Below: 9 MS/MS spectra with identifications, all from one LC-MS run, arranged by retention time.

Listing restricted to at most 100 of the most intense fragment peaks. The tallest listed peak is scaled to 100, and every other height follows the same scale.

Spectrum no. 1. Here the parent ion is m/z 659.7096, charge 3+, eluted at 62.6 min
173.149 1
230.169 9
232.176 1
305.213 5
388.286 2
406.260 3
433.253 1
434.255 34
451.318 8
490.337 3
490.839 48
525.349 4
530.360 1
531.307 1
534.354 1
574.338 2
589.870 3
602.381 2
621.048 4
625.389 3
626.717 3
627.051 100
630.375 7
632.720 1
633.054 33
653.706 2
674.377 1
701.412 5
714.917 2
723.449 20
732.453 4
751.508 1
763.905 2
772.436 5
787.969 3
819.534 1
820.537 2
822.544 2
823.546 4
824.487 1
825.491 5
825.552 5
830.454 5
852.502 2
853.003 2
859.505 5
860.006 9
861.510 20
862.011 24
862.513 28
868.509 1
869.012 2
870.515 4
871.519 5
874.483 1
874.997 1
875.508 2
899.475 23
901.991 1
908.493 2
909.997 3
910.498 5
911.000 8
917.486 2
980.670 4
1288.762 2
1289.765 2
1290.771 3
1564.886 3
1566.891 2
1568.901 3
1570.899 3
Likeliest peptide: (+304.21)-EPVAES(+79.97)PK(+304.21)K(+304.21) (99%)
Neutral mass: 1976.107 Da
Order taken from the database: P7-K8
Annotation: 305.213 -> intact tag, 406.260 -> a1, 434.255 -> b1, 451.318 -> y1, 490.839 -> y3++, 525.349 -> y4-H3PO4++, 530.360 -> internal PK(+304.21), 531.307 -> b2, 574.338 -> y4++, 589.870 -> y5-H3PO4++, 602.381 -> a3, 625.389 -> y6-H3PO4++, 627.051 -> parent-H3PO4+++, 630.375 -> b3, 653.706 -> parent-H2O+++, 674.377 -> y6++, 701.412 -> b4, 714.917 -> b8-H3PO4++, 723.449 -> y8-H3PO4++, 763.905 -> b8++, 772.436 -> y8++, 830.454 -> b5, 899.475 -> b6-H3PO4, 980.670 -> y3

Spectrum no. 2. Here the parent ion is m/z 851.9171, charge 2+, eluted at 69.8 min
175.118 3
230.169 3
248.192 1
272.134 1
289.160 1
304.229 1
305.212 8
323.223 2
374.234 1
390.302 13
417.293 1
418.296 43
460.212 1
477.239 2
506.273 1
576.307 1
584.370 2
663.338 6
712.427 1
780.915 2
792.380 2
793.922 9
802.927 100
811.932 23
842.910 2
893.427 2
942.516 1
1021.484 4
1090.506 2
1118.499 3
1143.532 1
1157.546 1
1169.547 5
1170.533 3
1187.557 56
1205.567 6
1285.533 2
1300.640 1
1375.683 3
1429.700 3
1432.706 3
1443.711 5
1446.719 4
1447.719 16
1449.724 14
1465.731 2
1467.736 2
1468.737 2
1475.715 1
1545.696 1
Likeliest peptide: (+304.21)-LPS(+79.97)QTESVTSNR (99%)
Neutral mass: 1701.820 Da
Order taken from the database: P2-S3, T9-S10
Annotation: 175.118 -> y1, 272.134 -> y2-NH3, 289.160 -> y2, 305.212 -> intact tag, 390.302 -> a1, 418.296 -> b1, 460.212 -> y4-NH3, 477.239 -> y4, 576.307 -> y5, 584.370 -> b3-H3PO4, 663.338 -> y6, 712.427 -> b4-H3PO4, 792.380 -> y7, 802.927 -> parent-H3PO4++, 842.910 -> parent-H2O++, 893.427 -> y8, 942.516 -> b6-H3PO4, 1021.484 -> y9, 1090.506 -> y10-H3PO4, 1187.557 -> y11-H3PO4, 1285.533 -> y11

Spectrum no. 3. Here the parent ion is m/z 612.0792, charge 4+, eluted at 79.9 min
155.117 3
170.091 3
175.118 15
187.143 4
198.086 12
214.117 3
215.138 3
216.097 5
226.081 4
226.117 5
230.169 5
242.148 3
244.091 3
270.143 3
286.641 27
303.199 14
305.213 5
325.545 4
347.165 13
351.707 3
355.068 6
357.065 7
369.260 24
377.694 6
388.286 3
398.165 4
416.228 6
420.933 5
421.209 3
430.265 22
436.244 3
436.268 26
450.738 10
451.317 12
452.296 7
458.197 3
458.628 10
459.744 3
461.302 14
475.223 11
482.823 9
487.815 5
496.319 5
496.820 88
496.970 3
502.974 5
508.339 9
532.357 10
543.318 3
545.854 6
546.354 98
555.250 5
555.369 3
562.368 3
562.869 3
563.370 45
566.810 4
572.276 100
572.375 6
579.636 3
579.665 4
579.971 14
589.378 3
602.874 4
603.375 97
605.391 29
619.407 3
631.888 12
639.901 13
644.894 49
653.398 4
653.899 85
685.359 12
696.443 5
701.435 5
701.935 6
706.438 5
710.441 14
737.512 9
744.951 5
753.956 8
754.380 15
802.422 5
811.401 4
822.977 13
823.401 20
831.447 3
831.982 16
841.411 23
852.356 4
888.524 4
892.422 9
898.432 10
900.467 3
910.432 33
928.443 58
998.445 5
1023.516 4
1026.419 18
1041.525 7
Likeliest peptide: (+304.21)-K(+304.21)PSAVNTLSSS(+79.97)LPQGDR (99%)
Neutral mass: 2444.288 Da
Order taken from the database: P2-S3, G15-D16
Annotation: 175.118 -> y1, 187.143 -> internal TL-CO, 198.086 -> internal NT-H2O, 214.117 -> internal VN, 215.138 -> internal TL, 216.097 -> internal NT, 226.117 -> internal PQ, 286.641 -> y5++, 305.213 -> intact tag, 347.165 -> y3, 369.260 -> b1++, 377.694 -> y7-H3PO4++, 398.165 -> internal PQGD, 421.209 -> y8-H3PO4++, 452.296 -> b3-H2O++, 458.197 -> y4-NH3, 461.302 -> b3++, 475.223 -> y4, 487.815 -> b4-H2O++, 496.820 -> b4++, 546.354 -> b5++, 555.250 -> y5-NH3, 572.276 -> y5, 603.375 -> b6++, 644.894 -> b7-H2O++, 653.899 -> b7++, 685.359 -> y6, 701.435 -> b8-H2O++, 701.935 -> b8-H2O++ 13C, 710.441 -> b8++, 737.512 -> b1, 744.951 -> b9-H2O++, 753.956 -> b9++, 754.380 -> y7-H3PO4, 831.982 -> b11-H3PO4++, 841.411 -> y8-H3PO4, 852.356 -> y7, 888.524 -> b12-H3PO4++, 928.443 -> y9-H3PO4, 1026.419 -> y9, 1041.525 -> y10-H3PO4

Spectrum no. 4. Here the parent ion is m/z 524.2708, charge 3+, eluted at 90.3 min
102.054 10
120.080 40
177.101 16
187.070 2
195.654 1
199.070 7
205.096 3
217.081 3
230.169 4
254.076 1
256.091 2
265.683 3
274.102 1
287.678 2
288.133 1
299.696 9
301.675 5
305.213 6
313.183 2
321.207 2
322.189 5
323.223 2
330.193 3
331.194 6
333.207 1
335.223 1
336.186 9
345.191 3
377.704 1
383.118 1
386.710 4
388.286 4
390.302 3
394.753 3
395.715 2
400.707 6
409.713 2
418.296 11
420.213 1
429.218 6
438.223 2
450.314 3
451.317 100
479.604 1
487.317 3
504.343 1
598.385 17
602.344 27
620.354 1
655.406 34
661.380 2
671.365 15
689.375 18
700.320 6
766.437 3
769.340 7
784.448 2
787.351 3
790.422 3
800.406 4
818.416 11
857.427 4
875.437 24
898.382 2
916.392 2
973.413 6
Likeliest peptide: (+304.21)-IS(+79.97)DSEGFK(+304.21) (99%)
Neutral mass: 1569.791 Da
Order taken from the database: S2-D3
Annotation: 102.054 -> immonium E, 120.080 -> immonium F, 177.101 -> internal GF-CO, 187.070 -> internal EG, 199.070 -> internal SE-H2O, 205.096 -> internal GF, 217.081 -> internal SE, 256.091 -> internal SEG-H2O, 274.102 -> internal SEG, 299.696 -> y2++, 305.213 -> intact tag, 390.302 -> a1, 418.296 -> b1, 451.317 -> y1, 487.317 -> b2-H3PO4, 598.385 -> y2, 602.344 -> b3-H3PO4, 655.406 -> y3, 689.375 -> b4-H3PO4, 700.320 -> b3, 766.437 -> y4-H2O, 769.340 -> b4-H2O, 784.448 -> y4, 787.351 -> b4, 818.416 -> b5-H3PO4, 875.437 -> b6-H3PO4, 898.382 -> b5-H2O, 916.392 -> b5, 973.413 -> b6

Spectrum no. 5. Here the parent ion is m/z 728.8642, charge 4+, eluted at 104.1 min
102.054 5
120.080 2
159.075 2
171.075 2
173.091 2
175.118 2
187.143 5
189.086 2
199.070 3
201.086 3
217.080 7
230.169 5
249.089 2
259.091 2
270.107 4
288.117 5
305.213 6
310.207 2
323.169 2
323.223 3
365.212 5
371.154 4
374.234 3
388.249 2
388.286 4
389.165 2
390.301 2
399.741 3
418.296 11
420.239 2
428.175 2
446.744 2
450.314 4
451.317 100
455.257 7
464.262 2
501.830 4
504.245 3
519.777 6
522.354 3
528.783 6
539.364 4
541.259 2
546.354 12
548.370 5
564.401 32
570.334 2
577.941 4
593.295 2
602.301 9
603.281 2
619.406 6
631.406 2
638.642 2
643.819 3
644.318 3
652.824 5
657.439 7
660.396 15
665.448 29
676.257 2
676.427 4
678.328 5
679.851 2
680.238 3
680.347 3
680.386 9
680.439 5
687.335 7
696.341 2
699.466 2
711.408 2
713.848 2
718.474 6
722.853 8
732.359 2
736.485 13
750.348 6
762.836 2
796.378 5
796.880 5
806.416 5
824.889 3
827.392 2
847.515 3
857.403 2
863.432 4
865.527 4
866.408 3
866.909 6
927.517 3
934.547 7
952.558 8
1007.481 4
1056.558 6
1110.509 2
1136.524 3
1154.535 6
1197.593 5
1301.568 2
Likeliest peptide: (+304.21)-LQNS(+79.97)PTEM(+15.99)TSAEGTISEATIK(+304.21) (99%)
Neutral mass: 2911.428 Da
Order taken from the database: P5-E7, T9-I15
Annotation: 102.054 -> immonium E, 159.075 -> internal SA, 171.075 -> internal TS-H2O, 173.091 -> internal AT, 189.086 -> internal TS, 199.070 -> internal SE-H2O, 201.086 -> internal AE, 217.080 -> internal SE, 249.089 -> internal M(+15.99)T, 270.107 -> internal SAE-H2O, 288.117 -> internal SAE, 305.213 -> intact tag, 389.165 -> internal TSAE, 390.301 -> a1, 418.296 -> b1, 451.317 -> y1, 546.354 -> b2, 564.401 -> y2, 660.396 -> b3, 665.448 -> y3, 718.474 -> y4-H2O, 736.485 -> y4, 827.392 -> b4, 847.515 -> y5-H2O, 865.527 -> y5, 927.517 -> b6-H3PO4, 934.547 -> y6-H2O, 952.558 -> y6, 1007.481 -> b6-H2O, 1056.558 -> b7-H3PO4, 1136.524 -> b7-H2O, 1154.535 -> b7, 1301.568 -> b8

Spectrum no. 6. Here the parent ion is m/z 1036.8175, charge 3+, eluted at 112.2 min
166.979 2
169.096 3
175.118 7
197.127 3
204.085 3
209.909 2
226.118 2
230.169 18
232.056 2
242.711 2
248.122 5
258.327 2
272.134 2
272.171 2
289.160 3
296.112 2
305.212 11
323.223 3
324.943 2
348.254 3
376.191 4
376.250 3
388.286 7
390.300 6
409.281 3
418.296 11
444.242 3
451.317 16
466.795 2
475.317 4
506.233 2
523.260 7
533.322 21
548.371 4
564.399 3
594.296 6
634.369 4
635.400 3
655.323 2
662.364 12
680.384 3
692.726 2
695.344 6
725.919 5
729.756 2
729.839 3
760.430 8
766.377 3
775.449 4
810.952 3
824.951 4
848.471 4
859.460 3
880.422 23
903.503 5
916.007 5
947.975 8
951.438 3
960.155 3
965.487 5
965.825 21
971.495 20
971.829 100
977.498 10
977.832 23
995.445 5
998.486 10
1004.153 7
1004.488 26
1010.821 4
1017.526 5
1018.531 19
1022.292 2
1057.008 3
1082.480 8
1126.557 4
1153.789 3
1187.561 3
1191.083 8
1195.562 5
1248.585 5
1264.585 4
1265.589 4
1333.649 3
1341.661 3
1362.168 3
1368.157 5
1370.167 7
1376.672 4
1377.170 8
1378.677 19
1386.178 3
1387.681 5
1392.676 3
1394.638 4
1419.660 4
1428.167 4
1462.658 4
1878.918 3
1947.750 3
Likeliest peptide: (+304.21)-LDELQDK(+304.21)S(+79.97)ES(+79.97)LSDNATAFSNR (99%)
Neutral mass: 3107.431 Da
Order taken from the database: S8-S10
Annotation: 175.118 -> y1, 272.134 -> y2-NH3, 289.160 -> y2, 305.212 -> intact tag, 376.191 -> y3, 390.300 -> a1, 418.296 -> b1, 506.233 -> y4-NH3, 523.260 -> y4, 533.322 -> b2, 594.296 -> y5, 634.369 -> a3, 662.364 -> b3, 695.344 -> y6, 725.919 -> b7++, 760.430 -> b8-H3PO4++, 766.377 -> y7, 775.449 -> b4, 824.951 -> b9-H3PO4++, 880.422 -> y8, 903.503 -> b5, 995.445 -> y9, 1004.153 -> parent-H3PO4+++, 1018.531 -> b6, 1082.480 -> y10, 1195.562 -> y11, 1264.585 -> y12-H3PO4, 1265.589 -> y12-H3PO4 13C

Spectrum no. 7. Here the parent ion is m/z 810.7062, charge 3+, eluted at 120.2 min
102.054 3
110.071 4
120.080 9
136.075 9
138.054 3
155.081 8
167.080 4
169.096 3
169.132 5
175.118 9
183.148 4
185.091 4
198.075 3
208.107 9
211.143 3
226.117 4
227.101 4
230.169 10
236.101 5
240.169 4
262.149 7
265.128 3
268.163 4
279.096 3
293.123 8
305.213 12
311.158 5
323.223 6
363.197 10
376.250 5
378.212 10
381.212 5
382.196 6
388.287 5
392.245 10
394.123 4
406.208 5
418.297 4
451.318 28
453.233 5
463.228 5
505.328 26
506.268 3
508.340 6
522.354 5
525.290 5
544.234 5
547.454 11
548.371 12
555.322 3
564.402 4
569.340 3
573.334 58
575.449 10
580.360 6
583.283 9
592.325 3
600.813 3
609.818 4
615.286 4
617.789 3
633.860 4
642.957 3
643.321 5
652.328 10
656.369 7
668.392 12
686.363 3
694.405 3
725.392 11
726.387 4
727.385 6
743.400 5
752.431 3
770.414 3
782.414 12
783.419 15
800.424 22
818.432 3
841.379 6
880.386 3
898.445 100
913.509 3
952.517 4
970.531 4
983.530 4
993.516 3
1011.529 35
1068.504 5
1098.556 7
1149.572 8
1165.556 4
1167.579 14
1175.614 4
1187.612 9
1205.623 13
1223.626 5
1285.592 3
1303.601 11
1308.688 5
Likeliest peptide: (+304.21)-SIYDDISS(+79.97)PGLGST(+79.97)PLTSR (95%)
Neutral mass: 2429.097 Da
Order taken from the database: G10-G12, S13-T14, P15-L16
Annotation: 136.075 -> immonium Y, 155.081 -> internal PG, 175.118 -> y1, 183.148 -> internal PL-CO, 211.143 -> internal PL, 262.149 -> y2, 268.163 -> internal PGL, 279.096 -> internal YD, 305.213 -> intact tag, 363.197 -> y3, 392.245 -> b1, 394.123 -> internal YDD, 505.328 -> b2, 555.322 -> y5-H2O, 573.334 -> y5, 583.283 -> y11++, 617.789 -> y12-H3PO4++, 656.369 -> y6-H3PO4, 668.392 -> b3, 743.400 -> y7-H3PO4, 783.419 -> b4, 800.424 -> y8-H3PO4, 841.379 -> y7, 880.386 -> y8-H2O, 898.445 -> b5, 913.509 -> y9-H3PO4, 970.531 -> y10-H3PO4, 983.530 -> a6, 993.516 -> b6-H2O, 1011.529 -> b6, 1068.504 -> y10, 1098.556 -> b7, 1165.556 -> y11, 1167.579 -> b8-H3PO4

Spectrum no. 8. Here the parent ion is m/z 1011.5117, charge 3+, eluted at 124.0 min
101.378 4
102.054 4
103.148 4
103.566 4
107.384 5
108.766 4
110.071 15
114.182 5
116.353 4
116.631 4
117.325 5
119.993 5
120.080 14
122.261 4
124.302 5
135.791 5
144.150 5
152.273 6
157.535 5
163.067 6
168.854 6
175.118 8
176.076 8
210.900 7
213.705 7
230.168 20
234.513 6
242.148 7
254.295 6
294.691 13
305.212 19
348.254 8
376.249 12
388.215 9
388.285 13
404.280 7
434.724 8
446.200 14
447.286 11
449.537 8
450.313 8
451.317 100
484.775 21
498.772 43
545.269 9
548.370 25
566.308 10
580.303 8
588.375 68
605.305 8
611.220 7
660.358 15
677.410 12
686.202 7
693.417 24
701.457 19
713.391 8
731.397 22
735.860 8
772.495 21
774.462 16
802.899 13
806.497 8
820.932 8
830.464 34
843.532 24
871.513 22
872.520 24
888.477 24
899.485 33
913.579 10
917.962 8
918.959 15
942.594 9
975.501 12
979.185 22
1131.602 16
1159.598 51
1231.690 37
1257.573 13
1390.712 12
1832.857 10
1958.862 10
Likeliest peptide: (+304.21)-GGPGSAVS(+79.97)PYPSFNVSSDVAALHK(+304.21) (99%)
Neutral mass: 3031.513 Da
Order taken from the database: G1-S5, S8-Y10, P11-V15, S16-D18
Annotation: 110.071 -> immonium H, 120.080 -> immonium F, 242.148 -> internal VAA, 294.691 -> y2++, 305.212 -> intact tag, 446.200 -> internal PSFN, 451.317 -> y1, 545.269 -> internal PSFNV, 588.375 -> y2, 660.358 -> b5, 701.457 -> y3, 713.391 -> b6-H2O, 731.397 -> b6, 772.495 -> y4, 830.464 -> b7, 843.532 -> y5, 888.477 -> y14++, 899.485 -> b8-H3PO4, 942.594 -> y6, 1159.598 -> b10-H3PO4, 1231.690 -> y9, 1257.573 -> b10, 1958.862 -> b17-NH3

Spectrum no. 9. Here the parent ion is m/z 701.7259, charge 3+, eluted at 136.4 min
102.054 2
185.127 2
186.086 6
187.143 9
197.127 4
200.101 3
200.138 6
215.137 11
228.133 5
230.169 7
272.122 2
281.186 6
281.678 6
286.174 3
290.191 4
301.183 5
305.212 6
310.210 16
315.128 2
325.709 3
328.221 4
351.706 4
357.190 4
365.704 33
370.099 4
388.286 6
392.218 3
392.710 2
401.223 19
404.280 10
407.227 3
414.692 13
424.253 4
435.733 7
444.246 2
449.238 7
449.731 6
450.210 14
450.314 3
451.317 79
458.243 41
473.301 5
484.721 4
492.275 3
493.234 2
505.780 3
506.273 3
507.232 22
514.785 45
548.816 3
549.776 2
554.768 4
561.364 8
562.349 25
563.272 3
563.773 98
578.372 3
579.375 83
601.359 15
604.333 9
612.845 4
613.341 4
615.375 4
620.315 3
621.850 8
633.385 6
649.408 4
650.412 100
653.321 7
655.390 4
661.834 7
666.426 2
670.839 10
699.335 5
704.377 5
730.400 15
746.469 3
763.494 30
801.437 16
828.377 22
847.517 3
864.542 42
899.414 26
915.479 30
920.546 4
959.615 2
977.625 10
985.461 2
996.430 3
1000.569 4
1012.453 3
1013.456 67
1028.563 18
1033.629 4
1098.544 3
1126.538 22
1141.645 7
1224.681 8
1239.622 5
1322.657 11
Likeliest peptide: (+304.21)-VS(+79.97)QEANLLTLAQK(+304.21) (98%)
Neutral mass: 2102.156 Da
Order taken from the database: S2-Q3
Annotation: 102.054 -> immonium E, 185.127 -> internal LA, 186.086 -> internal AN, 187.143 -> internal LT-CO, 197.127 -> internal LT-H2O, 200.101 -> internal AQ, 200.138 -> internal NL-CO, 215.137 -> internal LT, 228.133 -> internal NL, 281.678 -> y2-NH3++, 286.174 -> internal TLA, 290.191 -> y2++, 305.212 -> intact tag, 310.210 -> internal LLT-H2O, 315.128 -> internal EAN, 325.709 -> y3++, 328.221 -> internal LLT, 404.280 -> b1, 451.317 -> y1, 473.301 -> b2-H3PO4, 561.364 -> y2-H2O, 562.349 -> y2-NH3, 579.375 -> y2, 601.359 -> b3-H3PO4, 633.385 -> y3-NH3, 650.412 -> y3, 699.335 -> b3, 730.400 -> b4-H3PO4, 746.469 -> y4-NH3, 763.494 -> y4, 801.437 -> b5-H3PO4, 828.377 -> b4, 847.517 -> y5-NH3, 864.542 -> y5, 899.414 -> b5, 915.479 -> b6-H3PO4, 959.615 -> y6-H2O, 977.625 -> y6, 985.461 -> a6, 996.430 -> b6-NH3, 1013.456 -> b6, 1028.563 -> b7-H3PO4, 1098.544 -> a7, 1126.538 -> b7, 1141.645 -> b8-H3PO4, 1239.622 -> b8, 1322.657 -> b9-H2O

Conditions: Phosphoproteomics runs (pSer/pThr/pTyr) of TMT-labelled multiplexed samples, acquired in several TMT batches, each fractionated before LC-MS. Sample details: fraction: 5. Protease for the digest: trypsin. Acquired with HCD fragmentation.